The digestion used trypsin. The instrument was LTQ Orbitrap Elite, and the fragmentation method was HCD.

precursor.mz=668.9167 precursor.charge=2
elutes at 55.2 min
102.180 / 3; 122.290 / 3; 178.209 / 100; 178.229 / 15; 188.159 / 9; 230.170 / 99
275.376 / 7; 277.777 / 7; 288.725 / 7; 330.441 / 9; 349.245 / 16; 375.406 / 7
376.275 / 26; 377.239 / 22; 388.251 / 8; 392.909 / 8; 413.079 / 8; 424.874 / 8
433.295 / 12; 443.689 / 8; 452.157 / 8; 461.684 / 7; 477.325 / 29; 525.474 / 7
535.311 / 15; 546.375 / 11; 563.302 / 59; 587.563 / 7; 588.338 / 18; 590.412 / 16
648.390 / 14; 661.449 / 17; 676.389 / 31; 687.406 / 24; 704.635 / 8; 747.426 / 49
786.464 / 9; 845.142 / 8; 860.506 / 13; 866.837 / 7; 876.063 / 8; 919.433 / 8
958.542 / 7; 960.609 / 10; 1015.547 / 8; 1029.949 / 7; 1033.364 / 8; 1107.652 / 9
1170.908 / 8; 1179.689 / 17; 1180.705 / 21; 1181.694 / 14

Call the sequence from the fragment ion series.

With a charge of 2+, the precursor at m/z 668.9167 amounts to 1335.819 Da as a neutral molecule.

Starting from water plus a proton (19.018), the y series reads from the C-terminus:
y1 376.275: +357.257 = K(+229.16)
y2 477.325: +101.050 = T
y3 590.412: +113.087 = L/I
y4 661.449: +71.037 = A
y(n) 960.609: +299.160 = a gap that fits L/I + W (order open)
Going from the last y ion to the whole peptide (MH+): 376.22 = F with the terminal +229.16

The b-ion series, read from the N-terminus, with a start of 1.007 (one proton):
b1 377.239: +376.232 = F with the terminal +229.16
b(n) 563.302: +186.063 = a gap that fits W, or A + D, or E + G (order open)
b(n) 676.389: +113.087 = L/I
b(n) 747.426: +71.037 = A
b(n) 860.506: +113.080 = L/I
MH+ minus water minus the last b ion: 458.31 = a gap that fits K(+229.16) + T (order open)

What the steps support is [+229.1629]-F[186.063 Da]LALTK[+229.1629]; they leave the rest open. L = Leu or Ile.

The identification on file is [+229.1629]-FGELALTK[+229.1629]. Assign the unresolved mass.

186.063: GE, 186.064 by calculation
The whole peptide comes to 1335.817 Da, against 1335.819 measured.

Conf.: high, 99%
Fragment assignments:
* 230.170 = cleaved tag
* 349.245 = a1
* 376.275 = y1
* 377.239 = b1
* 477.325 = y2
* 535.311 = a3
* 563.302 = b3
* 590.412 = y3
* 648.390 = a4
* 661.449 = y4
* 676.389 = b4
* 747.426 = b5
* 860.506 = b6
* 960.609 = y7